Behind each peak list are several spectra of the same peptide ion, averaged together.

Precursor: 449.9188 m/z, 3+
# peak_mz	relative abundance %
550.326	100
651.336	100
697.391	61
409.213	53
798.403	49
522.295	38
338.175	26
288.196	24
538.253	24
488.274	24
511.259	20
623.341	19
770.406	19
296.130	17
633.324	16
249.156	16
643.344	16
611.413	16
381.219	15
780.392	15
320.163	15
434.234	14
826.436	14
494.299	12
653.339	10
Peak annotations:
  288.196 y2 +LR
  550.326 y4 +VY
  697.391 y5 +F
  826.436 y6 +E
  338.175 b3 +LSH
  409.213 b4 +A
  522.295 b5 +L
  651.336 b6 +E
  798.403 b7 +F
  434.234 y3-17
  320.163 b3-18
  633.324 b6-18
  780.392 b7-18
  381.219 a4
  494.299 a5
  623.341 a6
  770.406 a7
  296.130 SHA internal
Peptide: LSHALEFVYLR (0.99)
Mods: none
Intensity explained: 83%
Backbone bonds with an ion: 6 of 10
Stretches of unproven order: L1-H3, V8-Y9, L10-R11

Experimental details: The sample was obtained from Zea mays. Dissociation method: CID.